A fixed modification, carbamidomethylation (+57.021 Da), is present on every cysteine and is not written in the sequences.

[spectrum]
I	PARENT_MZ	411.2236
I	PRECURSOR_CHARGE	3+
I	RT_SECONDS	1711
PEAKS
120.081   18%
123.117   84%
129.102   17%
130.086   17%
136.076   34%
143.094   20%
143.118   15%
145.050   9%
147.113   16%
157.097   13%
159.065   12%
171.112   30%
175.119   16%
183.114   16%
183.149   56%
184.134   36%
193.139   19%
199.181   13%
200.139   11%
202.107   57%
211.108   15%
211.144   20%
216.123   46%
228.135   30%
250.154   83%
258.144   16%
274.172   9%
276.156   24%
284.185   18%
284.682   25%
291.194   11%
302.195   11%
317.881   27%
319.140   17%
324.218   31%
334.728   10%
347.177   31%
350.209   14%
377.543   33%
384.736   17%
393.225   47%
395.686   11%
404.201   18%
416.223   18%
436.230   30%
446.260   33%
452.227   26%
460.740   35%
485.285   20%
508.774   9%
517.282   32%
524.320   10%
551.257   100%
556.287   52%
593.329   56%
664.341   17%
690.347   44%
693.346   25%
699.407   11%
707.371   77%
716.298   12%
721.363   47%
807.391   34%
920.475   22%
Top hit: TPILNHYFAR (secure, 99%)
Elemental formula: C58H86N16O14 | Monoisotopic mass: 1230.6509 Da | Precursor error: -1.6 ppm | Share of listed intensity explained: 27% | Bond coverage: 8 of 9 | Source protein: Arylamine N-acetyltransferase (nhoA, P77567) | Order taken from the database: F8-A9
Peaks accounted for:
- y(1), 175.119
- y(3), 393.225
- y(4), 556.287
- y(5), 693.346
- y(5)^2+, 347.177
- y(6), 807.391
- y(6)^2+, 404.201
- y(7), 920.475
- y(7)^2+, 460.740
- y(8)^2+, 517.282
- y(9)^3+, 377.543
- y(6)-NH3^2+, 395.686
- y(7)-NH3^2+, 452.227
- y(8)-NH3^2+, 508.774
- a(2), 171.112
- F immonium, 120.081
- Y immonium, 136.076

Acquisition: Organisms in this study: Escherichia coli and Saccharomyces cerevisiae. Experimental condition: material: recombinant Trx-Pol32 RBM (aa 248-264) fusion protein expressed in E. coli; treatment: in vitro kinase reaction with TAP-tagged Cdc7. Proteolysis was carried out with trypsin. Fragmentation was carried out by HCD, with Orbitrap Exploris 480 as the instrument.